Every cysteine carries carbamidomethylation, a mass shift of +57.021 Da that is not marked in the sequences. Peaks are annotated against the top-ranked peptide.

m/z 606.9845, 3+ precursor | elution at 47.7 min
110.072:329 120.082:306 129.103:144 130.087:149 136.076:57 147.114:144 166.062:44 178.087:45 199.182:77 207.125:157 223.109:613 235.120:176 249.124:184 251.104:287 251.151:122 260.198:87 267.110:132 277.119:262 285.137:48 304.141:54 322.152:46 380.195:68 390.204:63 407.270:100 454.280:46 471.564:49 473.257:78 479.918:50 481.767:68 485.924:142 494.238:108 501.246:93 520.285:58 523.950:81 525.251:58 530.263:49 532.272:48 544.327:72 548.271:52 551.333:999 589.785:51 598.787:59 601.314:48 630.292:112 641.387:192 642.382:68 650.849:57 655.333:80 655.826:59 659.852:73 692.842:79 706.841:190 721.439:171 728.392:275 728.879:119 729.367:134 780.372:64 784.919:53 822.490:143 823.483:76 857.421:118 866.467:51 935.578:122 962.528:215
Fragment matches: 223.11 is a2, 110.07 is Imm-H, 120.08 is Imm-F, 251.10 is b2, 728.39 is y12^2+, 962.53 is y8, 641.39 is y5, 706.84 is b12^2+, 235.12 is int. PH, 207.13 is int. PH-CO, 130.09 is y1-NH3, 129.10 is y1-H2O, 147.11 is y1, 485.92 is y12^3+, 729.37 is b6, 267.11 is int. HE, 251.15 is int. LH, 857.42 is b7, 630.29 is b5, 494.24 is int. HEVQ, 407.27 is y3, 501.25 is b4, 260.20 is y2, 473.26 is y8-NH3^2+, 659.85 is y11^2+, 544.33 is y4, 380.20 is int. LHE, 481.77 is y8^2+, 780.37 is b13^2+, 136.08 is Imm-Y, 650.85 is y11-H2O^2+, 304.14 is int. PHS-H2O, 784.92 is y13^2+, 866.47 is y14^2+, 589.79 is b10^2+, 285.14 is int. HF, 601.31 is precursor-NH3^3+, 322.15 is int. PHS
Best hit: SYLHEVQPHSPHFLK - confident, 99%
Modifications: none; Monoisotopic mass: 1817.9213 Da; Error: +5.7 ppm; Organism: Homo sapiens; Observed mass: 1817.932 Da; Order taken from the database: P8-S10

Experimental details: organism=Homo sapiens. These are HCD spectra.